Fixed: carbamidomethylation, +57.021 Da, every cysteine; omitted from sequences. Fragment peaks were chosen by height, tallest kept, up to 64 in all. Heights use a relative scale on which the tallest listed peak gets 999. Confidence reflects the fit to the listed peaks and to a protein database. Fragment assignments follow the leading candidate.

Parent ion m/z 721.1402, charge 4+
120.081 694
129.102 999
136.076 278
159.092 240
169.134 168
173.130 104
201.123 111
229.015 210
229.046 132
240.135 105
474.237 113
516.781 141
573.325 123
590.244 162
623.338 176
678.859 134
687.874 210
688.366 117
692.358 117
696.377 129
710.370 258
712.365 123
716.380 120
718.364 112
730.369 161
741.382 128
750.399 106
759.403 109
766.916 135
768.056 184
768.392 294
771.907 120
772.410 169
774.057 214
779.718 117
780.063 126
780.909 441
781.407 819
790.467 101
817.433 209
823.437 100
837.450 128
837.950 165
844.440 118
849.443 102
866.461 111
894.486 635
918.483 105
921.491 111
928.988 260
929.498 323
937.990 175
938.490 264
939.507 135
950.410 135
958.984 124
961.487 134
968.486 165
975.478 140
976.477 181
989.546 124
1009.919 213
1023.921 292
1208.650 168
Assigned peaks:
623.338	y5+
710.370	y6+ +S
781.407	y7+ +A
894.486	y8+ +L
1208.650	y12+
918.483	y25+++
687.874	b12++
780.909	b13++ +W
837.450	b14++ +I
937.990	b17++ +GGS
129.102	y1-H2O+
692.358	y6-H2O+
678.859	b12-H2O++
771.907	b13-H2O++
928.988	b17-H2O++
120.081	Imm-F
136.076	Imm-Y
159.092	Imm-W
772.410	b13-H2O++ isotope
837.950	b14++ isotope
929.498	b17-H2O++ isotope
938.490	b17++ isotope
Interpretation: KISAPQERLYSTWIGGSILASLDTFK
Confidence: very likely, 90%
Modified residues: none
Calculated mass: 2880.5385 Da
Bonds covered: 9 of 25
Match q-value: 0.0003
From protein: Beta-centractin (ACTR1B, P42025)
Location: 329-354
Taxon: Homo sapiens
Neutral mass: 2880.532 Da

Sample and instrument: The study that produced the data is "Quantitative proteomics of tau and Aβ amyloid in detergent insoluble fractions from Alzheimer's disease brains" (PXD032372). The biological source of the sample is Homo sapiens. Experimental condition: material: frontal cortex; clinical group: Alzheimer's disease. Proteolytic enzyme: Lys-N. The fragmentation method was HCD, and the measurements were made on Orbitrap Eclipse.